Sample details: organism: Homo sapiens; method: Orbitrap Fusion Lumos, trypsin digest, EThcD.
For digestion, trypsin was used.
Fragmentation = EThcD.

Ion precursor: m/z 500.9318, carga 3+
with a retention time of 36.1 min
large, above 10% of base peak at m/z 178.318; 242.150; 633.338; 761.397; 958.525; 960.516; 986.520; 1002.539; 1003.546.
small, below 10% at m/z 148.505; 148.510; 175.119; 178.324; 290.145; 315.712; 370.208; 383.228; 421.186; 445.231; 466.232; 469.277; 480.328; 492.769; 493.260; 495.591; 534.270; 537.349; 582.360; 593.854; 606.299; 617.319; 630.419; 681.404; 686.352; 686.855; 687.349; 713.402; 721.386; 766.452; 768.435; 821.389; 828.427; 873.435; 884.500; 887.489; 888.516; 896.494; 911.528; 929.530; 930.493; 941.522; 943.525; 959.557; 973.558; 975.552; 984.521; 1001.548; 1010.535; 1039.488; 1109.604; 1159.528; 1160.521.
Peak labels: 606.299 is z5 | 821.389 is z7 +SQ | 1159.528 is z11 | 480.328 is c4 | 537.349 is c5 +G | 681.404 is c7 +SG | 768.435 is c8 +S | 896.494 is c9 +Q | 1010.535 is c10 +N | 1109.604 is c11 +V | 686.352 is c13(2+) +DF | 686.855 is c13(2+) isotope
Candidate: VILHGSGSQNVDFK
Match probability: 0.90
Mods: none
Elemental formula: C66H105N19O21
Theoretical neutral mass: 1499.7732 Da
Matched intensity: 4%
Bonds covered: 9 of 13
Residues the ladder does not order: V1-L3, S6-G7, D12-F13
Another precursor seems to contribute: IQQVLMDR, charge 2, m/z 501.77; its peaks: 175.119 is y1 | 242.150 is b2 | 290.145 is y2 | 370.208 is b3 | 421.186 is y3 | 469.277 is b4 | 534.270 is y4 | 582.360 is b5 | 633.338 is y5 | 713.402 is b6 | 761.397 is y6 | 828.427 is b7